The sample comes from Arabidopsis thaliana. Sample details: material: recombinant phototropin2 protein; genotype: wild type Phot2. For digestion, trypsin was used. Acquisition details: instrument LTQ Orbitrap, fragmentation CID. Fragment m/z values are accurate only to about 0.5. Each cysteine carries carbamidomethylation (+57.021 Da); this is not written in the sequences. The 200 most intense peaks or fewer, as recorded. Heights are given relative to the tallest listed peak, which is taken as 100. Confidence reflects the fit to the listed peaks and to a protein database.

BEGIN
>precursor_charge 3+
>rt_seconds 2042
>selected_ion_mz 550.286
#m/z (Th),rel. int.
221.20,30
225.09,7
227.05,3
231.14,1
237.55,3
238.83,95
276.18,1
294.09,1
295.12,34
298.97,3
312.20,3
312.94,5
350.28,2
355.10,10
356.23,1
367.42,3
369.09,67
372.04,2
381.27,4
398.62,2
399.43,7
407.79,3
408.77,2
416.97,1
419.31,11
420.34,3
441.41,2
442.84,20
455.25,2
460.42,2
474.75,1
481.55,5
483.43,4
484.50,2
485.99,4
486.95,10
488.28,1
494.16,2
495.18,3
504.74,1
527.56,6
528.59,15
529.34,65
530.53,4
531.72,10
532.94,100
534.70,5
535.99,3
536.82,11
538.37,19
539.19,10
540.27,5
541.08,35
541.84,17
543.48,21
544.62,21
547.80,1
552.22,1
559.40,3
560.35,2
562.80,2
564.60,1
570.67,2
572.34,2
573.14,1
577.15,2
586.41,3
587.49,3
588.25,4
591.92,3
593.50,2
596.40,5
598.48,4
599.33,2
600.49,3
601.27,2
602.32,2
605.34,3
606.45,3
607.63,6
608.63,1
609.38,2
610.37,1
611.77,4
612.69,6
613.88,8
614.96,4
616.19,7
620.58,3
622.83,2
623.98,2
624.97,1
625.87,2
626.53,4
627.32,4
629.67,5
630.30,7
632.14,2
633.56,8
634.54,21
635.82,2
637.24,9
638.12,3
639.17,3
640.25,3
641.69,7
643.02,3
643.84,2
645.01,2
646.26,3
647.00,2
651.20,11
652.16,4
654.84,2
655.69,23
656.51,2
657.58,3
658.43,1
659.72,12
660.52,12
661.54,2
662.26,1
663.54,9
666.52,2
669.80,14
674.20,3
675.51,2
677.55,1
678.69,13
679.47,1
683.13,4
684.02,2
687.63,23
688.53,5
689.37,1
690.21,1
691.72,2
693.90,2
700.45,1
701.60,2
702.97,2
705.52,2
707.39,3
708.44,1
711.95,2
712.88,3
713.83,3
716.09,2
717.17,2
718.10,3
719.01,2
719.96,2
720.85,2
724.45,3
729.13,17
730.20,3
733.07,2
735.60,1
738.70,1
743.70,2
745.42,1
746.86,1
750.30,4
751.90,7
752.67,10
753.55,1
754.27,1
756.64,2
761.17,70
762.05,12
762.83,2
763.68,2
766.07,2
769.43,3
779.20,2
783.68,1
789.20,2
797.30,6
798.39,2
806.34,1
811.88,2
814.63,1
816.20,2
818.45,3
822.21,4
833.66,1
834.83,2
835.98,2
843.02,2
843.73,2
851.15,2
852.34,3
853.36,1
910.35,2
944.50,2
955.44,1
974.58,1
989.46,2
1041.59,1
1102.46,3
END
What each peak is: none
Call: not identified
Observed mass: 1647.836 Da